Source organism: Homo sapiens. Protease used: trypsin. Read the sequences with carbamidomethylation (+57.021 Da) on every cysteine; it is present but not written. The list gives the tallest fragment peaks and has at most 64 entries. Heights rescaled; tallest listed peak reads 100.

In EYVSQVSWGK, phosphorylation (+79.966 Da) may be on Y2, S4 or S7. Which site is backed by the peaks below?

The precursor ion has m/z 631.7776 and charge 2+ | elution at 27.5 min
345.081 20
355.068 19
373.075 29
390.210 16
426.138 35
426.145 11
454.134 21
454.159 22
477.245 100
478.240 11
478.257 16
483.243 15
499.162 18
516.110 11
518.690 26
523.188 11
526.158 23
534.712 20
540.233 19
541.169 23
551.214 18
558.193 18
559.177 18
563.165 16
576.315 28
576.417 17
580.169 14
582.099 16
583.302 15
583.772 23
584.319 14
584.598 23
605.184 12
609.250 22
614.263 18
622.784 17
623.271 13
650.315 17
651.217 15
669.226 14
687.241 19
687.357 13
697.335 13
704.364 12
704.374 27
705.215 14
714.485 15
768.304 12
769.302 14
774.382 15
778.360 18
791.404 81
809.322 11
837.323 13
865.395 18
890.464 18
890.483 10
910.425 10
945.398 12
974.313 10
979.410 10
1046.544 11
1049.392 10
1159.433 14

Putting the modification on Y2 matches b2 at 373.075, y7 at 791.404 and y8 at 890.464; putting it on S4 does not. Supporting ion data: b2 at 373.075, y4 at 477.245 and y7 at 791.404. Fit: Y2, not S7. Localized to Y2: EY[+79.9663]VSQVSWGK.

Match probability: 0.99
Fragment assignments:
- y3, 390.210
- y4, 477.245
- y5, 576.315
- y6, 704.374
- y7, 791.404
- y8, 890.464
- b2, 373.075
- b4, 559.177
- b5, 687.241
- y6-NH3, 687.357
- y7-NH3, 774.382
- b2-H2O, 355.068
- b3-H2O, 454.134
- b4-H2O, 541.169
- b5-H2O, 669.226
- b6-H2O, 768.304
- a2, 345.081
- p-NH3++, 623.271
- internal-Y[+79.9663]VSQ, 558.193